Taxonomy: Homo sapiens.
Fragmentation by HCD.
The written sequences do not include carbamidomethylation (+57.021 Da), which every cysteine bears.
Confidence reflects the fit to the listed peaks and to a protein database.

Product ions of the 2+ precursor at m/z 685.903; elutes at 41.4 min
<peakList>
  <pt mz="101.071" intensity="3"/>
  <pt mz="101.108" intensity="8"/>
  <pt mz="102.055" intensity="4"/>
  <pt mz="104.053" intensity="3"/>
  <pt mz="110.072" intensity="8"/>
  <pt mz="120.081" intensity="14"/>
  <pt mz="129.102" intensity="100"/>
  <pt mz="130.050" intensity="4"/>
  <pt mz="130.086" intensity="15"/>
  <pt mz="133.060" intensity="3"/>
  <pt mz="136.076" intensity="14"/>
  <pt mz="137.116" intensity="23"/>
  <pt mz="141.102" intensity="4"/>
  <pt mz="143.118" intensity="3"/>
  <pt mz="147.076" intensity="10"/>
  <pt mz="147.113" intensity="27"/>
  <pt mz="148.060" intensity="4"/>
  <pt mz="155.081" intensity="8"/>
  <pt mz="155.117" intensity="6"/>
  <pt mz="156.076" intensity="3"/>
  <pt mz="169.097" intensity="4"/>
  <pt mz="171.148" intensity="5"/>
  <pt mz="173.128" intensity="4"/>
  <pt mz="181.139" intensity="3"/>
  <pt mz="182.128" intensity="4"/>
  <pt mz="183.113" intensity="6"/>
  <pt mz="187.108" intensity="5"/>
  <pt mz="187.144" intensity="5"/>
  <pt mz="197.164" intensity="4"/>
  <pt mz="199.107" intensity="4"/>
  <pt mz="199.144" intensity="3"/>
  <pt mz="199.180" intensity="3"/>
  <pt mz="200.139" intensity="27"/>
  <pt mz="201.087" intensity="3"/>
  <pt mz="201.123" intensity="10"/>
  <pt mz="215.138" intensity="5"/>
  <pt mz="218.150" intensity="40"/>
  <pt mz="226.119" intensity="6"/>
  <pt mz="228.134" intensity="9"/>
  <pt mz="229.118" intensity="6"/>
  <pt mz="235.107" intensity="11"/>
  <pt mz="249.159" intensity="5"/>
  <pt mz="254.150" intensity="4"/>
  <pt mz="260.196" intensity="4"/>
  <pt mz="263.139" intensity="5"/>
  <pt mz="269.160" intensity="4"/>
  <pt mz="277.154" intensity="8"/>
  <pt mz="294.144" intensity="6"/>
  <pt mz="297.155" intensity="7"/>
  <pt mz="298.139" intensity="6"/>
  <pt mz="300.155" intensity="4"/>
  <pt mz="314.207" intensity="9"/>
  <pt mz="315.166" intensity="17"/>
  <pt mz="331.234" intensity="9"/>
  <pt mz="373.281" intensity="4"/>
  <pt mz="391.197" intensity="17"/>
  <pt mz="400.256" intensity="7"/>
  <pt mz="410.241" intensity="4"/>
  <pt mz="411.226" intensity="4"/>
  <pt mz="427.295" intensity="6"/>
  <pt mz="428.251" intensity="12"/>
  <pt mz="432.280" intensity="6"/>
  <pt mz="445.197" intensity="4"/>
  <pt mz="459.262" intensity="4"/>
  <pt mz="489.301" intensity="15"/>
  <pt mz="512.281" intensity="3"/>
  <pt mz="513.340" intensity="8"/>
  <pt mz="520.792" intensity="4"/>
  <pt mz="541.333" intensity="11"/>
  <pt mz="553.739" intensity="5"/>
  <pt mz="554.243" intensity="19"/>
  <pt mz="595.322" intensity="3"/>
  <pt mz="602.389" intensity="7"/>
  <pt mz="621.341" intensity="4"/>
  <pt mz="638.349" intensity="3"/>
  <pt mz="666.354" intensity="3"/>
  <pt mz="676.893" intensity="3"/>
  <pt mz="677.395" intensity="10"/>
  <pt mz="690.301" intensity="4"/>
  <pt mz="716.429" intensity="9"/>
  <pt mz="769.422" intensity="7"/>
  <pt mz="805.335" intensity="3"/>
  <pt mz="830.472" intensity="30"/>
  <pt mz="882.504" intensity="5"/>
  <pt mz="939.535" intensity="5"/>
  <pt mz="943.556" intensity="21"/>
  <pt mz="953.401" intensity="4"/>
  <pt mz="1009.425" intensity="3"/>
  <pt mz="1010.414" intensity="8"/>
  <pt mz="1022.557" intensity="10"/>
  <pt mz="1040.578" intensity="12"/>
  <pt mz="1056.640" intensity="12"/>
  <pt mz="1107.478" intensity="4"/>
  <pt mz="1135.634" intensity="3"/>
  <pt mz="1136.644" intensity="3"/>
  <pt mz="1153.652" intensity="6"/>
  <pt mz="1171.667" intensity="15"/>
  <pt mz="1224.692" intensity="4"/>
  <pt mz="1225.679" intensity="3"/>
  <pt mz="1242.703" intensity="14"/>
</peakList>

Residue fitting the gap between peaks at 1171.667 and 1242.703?
For a gap of 71.036, the match is alanine (A), with residue mass 71.037.

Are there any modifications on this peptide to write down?
Nope.

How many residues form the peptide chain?
13 residues in total.

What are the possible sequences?
KADLINNLGTIAK
How sure: firm
Next best: none in contention

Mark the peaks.
y1-H2O: 129.102
y2: 218.150
y8: 830.472
b2: 200.139
y1: 147.113
y9: 943.556
b3: 315.166
y1-NH3: 130.086
y5: 489.301
y11: 1171.667
y12: 1242.703
y10: 1056.640
b4: 428.251
b10: 1040.578
b5: 541.333
p-NH3++: 677.395
b10-H2O: 1022.557
y2-NH3: 201.123
y3: 331.234
y7: 716.429
y3-NH3: 314.207
int IN: 228.134
a5: 513.340
a1: 101.108
a4: 400.256
y6: 602.389
b3-H2O: 297.155
b7: 769.422
b3-NH3: 298.139
b2-NH3: 183.113
y4: 432.280
b11: 1153.652
int DL: 229.118
b8: 882.504
int TI: 215.138
int TI-CO: 187.144
b12: 1224.692
int ADL: 300.155
b4-H2O: 410.241
b10++: 520.792
b4-NH3: 411.226
b2-H2O: 182.128
b6-NH3: 638.349
p-H2O++: 676.893
y12-NH3: 1225.679
b10-NH3++: 512.281

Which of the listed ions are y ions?
y1, y2, y3, y4, y5, y6, y7, y8, y9, y10, y11 and y12.

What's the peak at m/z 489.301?
The ion observed at m/z 489.301 is y5. It represents the last 5 residues (GTIAK), charge 1+.

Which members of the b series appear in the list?
b2, b3, b4, b5, b7, b8, b10, b11 and b12.